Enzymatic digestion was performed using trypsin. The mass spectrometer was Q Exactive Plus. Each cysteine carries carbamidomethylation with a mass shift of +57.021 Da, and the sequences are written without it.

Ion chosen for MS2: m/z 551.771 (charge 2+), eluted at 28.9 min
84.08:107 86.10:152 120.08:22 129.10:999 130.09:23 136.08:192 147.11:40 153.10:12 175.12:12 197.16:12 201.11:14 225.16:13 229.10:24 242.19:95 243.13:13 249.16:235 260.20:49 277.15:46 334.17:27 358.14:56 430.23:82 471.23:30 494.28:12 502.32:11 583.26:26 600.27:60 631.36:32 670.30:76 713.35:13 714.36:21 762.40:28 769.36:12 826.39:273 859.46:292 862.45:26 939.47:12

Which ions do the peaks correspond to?
175.12 = y1 +R, 583.26 = y4 +TCF, 670.30 = y5 +S, 769.36 = y6 +V, 826.39 = y7 +G, 939.47 = y8 +I, 277.15 = b2 +YI, 334.17 = b3 +G, 249.16 = a2, 86.10 = immonium L/I, 120.08 = immonium F, 136.08 = immonium Y

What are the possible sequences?
YIGVSTCFR
Confidence: almost certain, 99%

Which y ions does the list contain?
y1, y4, y5, y6, y7 and y8.

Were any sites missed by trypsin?
Zero.

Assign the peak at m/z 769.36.
That's y6 at m/z 769.36, in other words the last 6 residues (VSTCFR), charge 1+.